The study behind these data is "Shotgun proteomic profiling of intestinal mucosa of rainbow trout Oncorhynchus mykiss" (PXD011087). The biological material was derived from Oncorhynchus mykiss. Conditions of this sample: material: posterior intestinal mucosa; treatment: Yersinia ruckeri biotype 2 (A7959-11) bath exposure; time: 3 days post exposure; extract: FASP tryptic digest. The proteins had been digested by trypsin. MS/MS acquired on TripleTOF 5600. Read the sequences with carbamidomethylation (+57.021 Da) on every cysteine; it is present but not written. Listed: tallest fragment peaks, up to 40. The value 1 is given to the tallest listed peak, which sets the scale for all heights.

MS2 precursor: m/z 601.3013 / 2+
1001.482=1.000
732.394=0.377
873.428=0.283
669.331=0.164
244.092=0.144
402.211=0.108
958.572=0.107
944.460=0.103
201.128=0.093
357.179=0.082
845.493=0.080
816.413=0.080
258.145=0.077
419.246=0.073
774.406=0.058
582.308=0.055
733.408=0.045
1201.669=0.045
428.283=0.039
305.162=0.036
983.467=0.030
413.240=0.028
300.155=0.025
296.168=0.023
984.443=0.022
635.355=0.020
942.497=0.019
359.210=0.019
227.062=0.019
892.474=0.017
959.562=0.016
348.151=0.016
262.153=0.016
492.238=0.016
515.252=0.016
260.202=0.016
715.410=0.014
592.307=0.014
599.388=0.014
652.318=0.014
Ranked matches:
1. TVGAGFSYPFR	99%
Modifications: none | Chemical formula: C57H80N14O15 | Monoisotopic mass: 1200.5928 Da | Mass error: -3.9 ppm | Explained intensity: 61% | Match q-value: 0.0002 | Taxon: Oncorhynchus mykiss | Order taken from the database: T1-V2, P9-R11
Peak annotations:
ion	m/z
y3	419.246
y4	582.308
y5	669.331
y6	816.413
y7	873.428
y8	944.460
y9	1001.482
b3	258.145
y2-NH3	305.162
y3-NH3	402.211
y5-NH3	652.318
y9-H2O	983.467
y9-NH3	984.443
y9-H2O++	492.238
b6-H2O	515.252
precursor-H2O++	592.307